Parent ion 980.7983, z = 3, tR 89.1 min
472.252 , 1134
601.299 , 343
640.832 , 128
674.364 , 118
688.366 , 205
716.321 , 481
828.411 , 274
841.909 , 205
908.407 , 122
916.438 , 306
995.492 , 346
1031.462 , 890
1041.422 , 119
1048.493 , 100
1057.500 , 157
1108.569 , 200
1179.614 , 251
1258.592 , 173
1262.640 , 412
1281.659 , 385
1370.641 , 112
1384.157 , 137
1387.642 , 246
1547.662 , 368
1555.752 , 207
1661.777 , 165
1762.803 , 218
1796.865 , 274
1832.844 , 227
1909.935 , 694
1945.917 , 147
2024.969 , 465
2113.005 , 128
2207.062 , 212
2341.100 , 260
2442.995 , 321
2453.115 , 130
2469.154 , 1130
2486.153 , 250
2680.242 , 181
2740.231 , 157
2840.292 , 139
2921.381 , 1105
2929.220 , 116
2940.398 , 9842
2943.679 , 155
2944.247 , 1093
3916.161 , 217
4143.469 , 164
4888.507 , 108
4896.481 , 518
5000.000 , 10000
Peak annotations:
ion	m/z
y4	472.252
y5	601.299
y6	716.321
y8	916.438
y9	1031.462
y11	1258.592
y12	1387.642
y13	1547.662
y16	1832.844
y17	1945.917
y23	2680.242
b8	995.492
b9	1108.569
b10	1179.614
b11(2+)	640.832
b14(2+)	841.909
b15	1796.865
b16	1909.935
b17	2024.969
b21	2469.154
y16-NH3(2+)	908.407
b11-H2O	1262.640
b12-H2O(2+)	688.366
b19-H2O	2207.062
precursor	2940.398
Candidate: YPNKYESIIATLC(cam)ENLDSLDEPEAR - 99%
Mods: carbamidomethylation on C13
Precursor mass error: -4.3 ppm
Intensity explained: 53%
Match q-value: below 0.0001

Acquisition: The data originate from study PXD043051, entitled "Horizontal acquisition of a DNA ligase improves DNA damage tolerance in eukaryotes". The sample is from Adineta vaga. Sample details: material: whole animal soluble protein extract. Digestion was done with trypsin. The experiment used timsTOF Pro as its mass spectrometer.